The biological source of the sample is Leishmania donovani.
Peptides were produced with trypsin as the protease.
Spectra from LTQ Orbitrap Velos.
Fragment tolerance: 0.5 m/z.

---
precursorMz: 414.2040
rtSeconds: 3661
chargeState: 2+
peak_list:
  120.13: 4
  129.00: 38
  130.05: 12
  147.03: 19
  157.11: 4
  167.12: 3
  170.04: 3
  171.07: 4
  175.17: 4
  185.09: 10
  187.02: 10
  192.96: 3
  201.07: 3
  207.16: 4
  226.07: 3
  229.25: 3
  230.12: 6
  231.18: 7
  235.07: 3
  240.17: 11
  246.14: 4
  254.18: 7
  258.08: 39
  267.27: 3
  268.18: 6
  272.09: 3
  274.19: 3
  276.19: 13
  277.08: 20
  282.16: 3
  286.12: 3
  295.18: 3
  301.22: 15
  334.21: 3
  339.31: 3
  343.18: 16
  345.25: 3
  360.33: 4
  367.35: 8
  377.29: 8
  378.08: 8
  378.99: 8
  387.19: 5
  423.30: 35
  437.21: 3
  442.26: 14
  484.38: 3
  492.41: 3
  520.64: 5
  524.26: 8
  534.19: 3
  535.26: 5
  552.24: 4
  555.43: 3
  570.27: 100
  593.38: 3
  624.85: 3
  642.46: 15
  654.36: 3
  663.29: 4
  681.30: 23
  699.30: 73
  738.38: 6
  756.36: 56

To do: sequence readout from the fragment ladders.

For precursor m/z 414.2040 and charge 2+: neutral mass 826.393 Da.

y ions: C-terminus first, starting mass water plus a proton (19.018):
y1 147.03: +128.01 = K/Q
y2 276.19: +129.16 = E
y3 423.30: +147.11 = F
y4 570.27: +146.97 = F
y5 699.30: +129.03 = E
y6 756.36: +57.06 = G
Gap from the last y ion to MH+: 71.04 = A

Series: b; read from: N-terminus; start: a proton (1.007):
b(n) 129.00: +127.99 = tentatively K/Q, or A + G, order unknown
b(n) 258.08: +129.08 = E
b(n) 681.30: +423.22 = a gap, left open
Final b -> MH+ less water: 128.09 = K/Q

So the match is AGEFFEK, and its mass works out to 826.386 Da. The ladders do not distinguish K from Q.

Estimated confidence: confident
Assigned peaks:
* 120.13 = imm F
* 129.00 = b2
* 147.03 = y1
* 230.12 = a3
* 240.17 = b3-H2O
* 258.08 = b3
* 276.19 = y2
* 378.99 = y6^2+
* 387.19 = b4-H2O
* 423.30 = y3
* 524.26 = a5
* 534.19 = b5-H2O
* 570.27 = y4
* 663.29 = b6-H2O
* 681.30 = b6
* 699.30 = y5
* 738.38 = y6-H2O
* 756.36 = y6